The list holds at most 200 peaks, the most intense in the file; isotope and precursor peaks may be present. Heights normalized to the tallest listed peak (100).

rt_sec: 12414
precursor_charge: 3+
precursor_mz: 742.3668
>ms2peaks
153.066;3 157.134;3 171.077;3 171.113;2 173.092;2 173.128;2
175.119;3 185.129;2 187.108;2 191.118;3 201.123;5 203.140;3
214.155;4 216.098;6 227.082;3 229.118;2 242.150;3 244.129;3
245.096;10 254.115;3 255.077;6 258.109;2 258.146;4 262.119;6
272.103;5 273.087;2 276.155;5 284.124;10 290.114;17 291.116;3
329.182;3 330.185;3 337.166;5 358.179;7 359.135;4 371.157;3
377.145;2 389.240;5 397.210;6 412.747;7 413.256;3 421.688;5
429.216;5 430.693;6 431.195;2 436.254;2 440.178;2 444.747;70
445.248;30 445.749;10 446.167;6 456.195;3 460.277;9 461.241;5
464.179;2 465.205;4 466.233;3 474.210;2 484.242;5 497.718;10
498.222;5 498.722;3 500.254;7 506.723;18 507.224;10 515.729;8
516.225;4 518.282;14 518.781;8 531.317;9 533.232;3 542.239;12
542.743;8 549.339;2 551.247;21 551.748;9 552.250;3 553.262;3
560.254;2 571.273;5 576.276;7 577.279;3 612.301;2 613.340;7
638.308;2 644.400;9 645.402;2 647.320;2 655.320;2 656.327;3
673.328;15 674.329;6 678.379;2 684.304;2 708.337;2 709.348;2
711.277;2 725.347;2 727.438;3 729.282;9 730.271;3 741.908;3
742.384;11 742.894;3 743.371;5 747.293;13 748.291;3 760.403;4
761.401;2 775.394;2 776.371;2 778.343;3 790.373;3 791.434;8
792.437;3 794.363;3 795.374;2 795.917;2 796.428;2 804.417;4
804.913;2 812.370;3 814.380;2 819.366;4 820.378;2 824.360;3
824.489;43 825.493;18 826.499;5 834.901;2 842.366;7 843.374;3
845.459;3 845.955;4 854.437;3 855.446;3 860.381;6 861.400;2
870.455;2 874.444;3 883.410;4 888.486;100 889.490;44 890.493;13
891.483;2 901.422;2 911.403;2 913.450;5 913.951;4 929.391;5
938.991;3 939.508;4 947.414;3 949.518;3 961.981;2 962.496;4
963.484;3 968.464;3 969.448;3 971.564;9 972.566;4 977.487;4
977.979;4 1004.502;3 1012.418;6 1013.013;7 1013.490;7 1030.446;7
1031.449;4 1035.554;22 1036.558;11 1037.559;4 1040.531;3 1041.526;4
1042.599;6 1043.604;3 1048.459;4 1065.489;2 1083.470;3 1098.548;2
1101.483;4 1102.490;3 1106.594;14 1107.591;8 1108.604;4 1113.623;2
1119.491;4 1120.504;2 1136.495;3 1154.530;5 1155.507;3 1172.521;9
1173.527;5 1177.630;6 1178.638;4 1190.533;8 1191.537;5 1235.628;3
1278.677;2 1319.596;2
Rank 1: SW[+15.9949]SSPADLSTAAFPM[+15.9949]LAALEK
Estimated probability: 75%
Observed mass: 2224.079 Da
Fragment matches: y2 276.155, y3 389.240, y4 460.277, y5 531.317, y6 644.400, y7 791.434, y8 888.486, y8^2+ 444.747, y9 1035.554, y9^2+ 518.282, y10 1106.594, y11 1177.630, y12 1278.677, b2 290.114, b3 377.145, b4 464.179, b7 747.293, b8 860.381, b9 947.414, b10 1048.459, b11 1119.491, b12 1190.533, y2-18 258.146, y7-64 727.438, y8-64 824.489, y8-64^2+ 412.747, y9-64 971.564, y10-64 1042.599, b2-18 272.103, b3-18 359.135, b4-18 446.167, b7-18 729.282, b8-18 842.366, b10-18 1030.446, b11-18 1101.483, b12-18 1172.521, b13-18 1319.596, a2 262.119, internal LA-28 157.134, internal TA 173.092, internal LS-28 173.128, internal LA 185.129, internal LS 201.123, internal DL 229.118, internal TAA 244.129, internal PM[+15.9949] 245.096, internal PAD 284.124, internal PM[+15.9949]L 358.179, internal SPAD 371.157, internal PADL 397.210, internal PM[+15.9949]LA 429.216, internal PADLS 484.242, internal PM[+15.9949]LAA 500.254, internal PM[+15.9949]LAAL 613.340, b2 iso1 291.116, y8^2+ iso1 445.248, y8^2+ iso2 445.749, y9^2+ iso1 518.781, y6 iso1 645.402, b7 iso1 748.291, y7 iso1 792.437, y8-64 iso1 825.493, y8-64 iso2 826.499, b8-18 iso1 843.374, y8 iso1 889.490, y8 iso2 890.493, y9-64 iso1 972.566, b10-18 iso1 1031.449, y9 iso1 1036.558, y9 iso2 1037.559, y10-64 iso1 1043.604, b11-18 iso1 1102.490, y10 iso1 1107.591, y10 iso2 1108.604, b11 iso1 1120.504, b12-18 iso1 1173.527, y11 iso1 1178.638, b12 iso1 1191.537

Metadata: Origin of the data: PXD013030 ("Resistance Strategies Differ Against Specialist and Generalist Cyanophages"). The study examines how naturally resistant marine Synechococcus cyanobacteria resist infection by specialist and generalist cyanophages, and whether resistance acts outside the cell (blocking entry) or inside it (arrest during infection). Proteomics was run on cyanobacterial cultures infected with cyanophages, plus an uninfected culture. Conditions of this sample: organism: Synechococcus; treatment: cyanophage infection. Proteolysis: trypsin. Peptides were fragmented with HCD and the spectra were recorded on Q Exactive.